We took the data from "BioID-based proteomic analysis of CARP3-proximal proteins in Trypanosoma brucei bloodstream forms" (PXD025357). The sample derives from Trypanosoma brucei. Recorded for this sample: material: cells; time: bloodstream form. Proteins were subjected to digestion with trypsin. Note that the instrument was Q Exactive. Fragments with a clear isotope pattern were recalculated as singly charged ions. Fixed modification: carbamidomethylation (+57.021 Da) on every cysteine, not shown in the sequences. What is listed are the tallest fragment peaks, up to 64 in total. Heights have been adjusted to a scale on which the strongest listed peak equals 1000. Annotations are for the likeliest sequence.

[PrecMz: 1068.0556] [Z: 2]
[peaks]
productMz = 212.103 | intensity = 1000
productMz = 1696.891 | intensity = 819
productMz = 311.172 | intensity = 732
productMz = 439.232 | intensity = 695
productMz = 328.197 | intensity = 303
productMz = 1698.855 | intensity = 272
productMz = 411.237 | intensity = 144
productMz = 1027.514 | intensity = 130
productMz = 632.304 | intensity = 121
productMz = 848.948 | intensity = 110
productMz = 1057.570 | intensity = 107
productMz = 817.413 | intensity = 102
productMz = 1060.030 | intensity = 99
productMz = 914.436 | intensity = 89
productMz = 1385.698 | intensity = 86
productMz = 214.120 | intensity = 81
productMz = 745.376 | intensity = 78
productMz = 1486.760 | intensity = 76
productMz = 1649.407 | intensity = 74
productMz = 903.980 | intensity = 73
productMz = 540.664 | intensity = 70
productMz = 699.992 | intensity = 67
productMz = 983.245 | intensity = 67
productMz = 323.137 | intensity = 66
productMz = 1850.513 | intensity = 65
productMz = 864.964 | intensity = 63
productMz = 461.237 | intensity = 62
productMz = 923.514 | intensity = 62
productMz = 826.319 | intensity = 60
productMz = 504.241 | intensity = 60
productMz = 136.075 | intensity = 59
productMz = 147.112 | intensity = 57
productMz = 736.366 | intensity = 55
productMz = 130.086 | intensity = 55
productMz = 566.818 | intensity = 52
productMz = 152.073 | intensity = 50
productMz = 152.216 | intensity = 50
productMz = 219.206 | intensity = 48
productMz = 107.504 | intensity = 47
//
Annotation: 504.241 -> y4+, 632.304 -> y5+, 745.376 -> y6+, 1057.570 -> y9+, 1385.698 -> y12+, 1486.760 -> y13+, 1696.891 -> y15+, 848.948 -> y15++, 212.103 -> b2+, 311.172 -> b3+, 439.232 -> b4+, 903.980 -> y16-H2O++, 411.237 -> a4+, 214.120 -> int NV
Best candidate: PNVQPLTAEQLQALQEEAR
Match confidence: secure, 99%
Monoisotopic mass: 2134.1018 Da
Precursor mass error: -2.4 ppm
Share of listed intensity explained: 66%
Bonds covered: 9 of 18
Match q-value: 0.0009
From protein: GTP-binding nuclear protein (Tb03.27F10.90, Q57WZ3)
Cleavage: one end was not made by the enzyme